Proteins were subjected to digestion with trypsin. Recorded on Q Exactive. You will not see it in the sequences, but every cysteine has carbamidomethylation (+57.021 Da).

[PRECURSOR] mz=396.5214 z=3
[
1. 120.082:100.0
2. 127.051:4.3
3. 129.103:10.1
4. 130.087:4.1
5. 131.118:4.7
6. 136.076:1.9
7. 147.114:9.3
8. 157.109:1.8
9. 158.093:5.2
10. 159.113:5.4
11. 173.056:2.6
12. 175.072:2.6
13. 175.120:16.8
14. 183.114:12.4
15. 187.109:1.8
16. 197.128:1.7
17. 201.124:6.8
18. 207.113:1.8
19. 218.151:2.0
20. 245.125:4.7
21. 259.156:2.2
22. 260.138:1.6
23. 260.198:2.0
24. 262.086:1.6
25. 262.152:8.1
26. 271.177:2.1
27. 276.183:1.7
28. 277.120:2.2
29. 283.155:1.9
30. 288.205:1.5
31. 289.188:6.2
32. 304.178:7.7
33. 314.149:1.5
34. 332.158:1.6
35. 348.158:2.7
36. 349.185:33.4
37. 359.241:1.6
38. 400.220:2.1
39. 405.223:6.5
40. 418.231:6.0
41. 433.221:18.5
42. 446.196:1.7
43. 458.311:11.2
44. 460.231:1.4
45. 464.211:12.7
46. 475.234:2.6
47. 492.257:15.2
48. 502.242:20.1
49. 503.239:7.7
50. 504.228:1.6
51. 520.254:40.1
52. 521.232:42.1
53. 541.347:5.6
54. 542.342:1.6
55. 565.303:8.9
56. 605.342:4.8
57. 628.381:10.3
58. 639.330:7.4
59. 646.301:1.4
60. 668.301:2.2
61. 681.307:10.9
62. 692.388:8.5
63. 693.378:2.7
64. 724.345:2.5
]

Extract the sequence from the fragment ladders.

Charge 3+ and m/z 396.5214 put the neutral mass of the precursor at 1186.542 Da.

y series from the C-terminal end, starting value H2O + H+ (19.018):
y1 175.120: +156.102 = R
y2 262.152: +87.032 = S
y3 349.185: +87.033 = S
y4 464.211: +115.026 = D
y5 521.232: +57.021 = G
y6 668.301: +147.069 = F
The whole peptide (MH+) lies 519.25 above the last y ion, matching residues not identified by this step

b series | from N-terminus | start H+ (1.007):
b2 304.178: +303.171 = possibly F + R
b3 433.221: +129.043 = E
b4 520.254: +87.033 = S
b6 724.345: +204.091 = possibly F + G

That gives <303.171>ESFGDSSR; these steps do not settle the rest.

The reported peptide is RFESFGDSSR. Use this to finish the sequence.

Gap 303.171 -> RF (303.170)
Calculated mass 1186.537 Da; observed 1186.542 Da.

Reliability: high
Marked peaks: 120.082: immonium F; 157.109: y(1)-18; 158.093: y(1)-17; 173.056: internal GD; 175.072: internal SS; 175.120: y(1); 245.125: y(2)-17; 262.152: y(2); 276.183: a(2); 277.120: internal FE; 304.178: b(2); 332.158: y(3)-17; 349.185: y(3); 405.223: a(3); 433.221: b(3); 446.196: y(4)-18; 464.211: y(4); 492.257: a(4); 502.242: b(4)-18; 520.254: b(4); 521.232: y(5); 668.301: y(6); 724.345: b(6)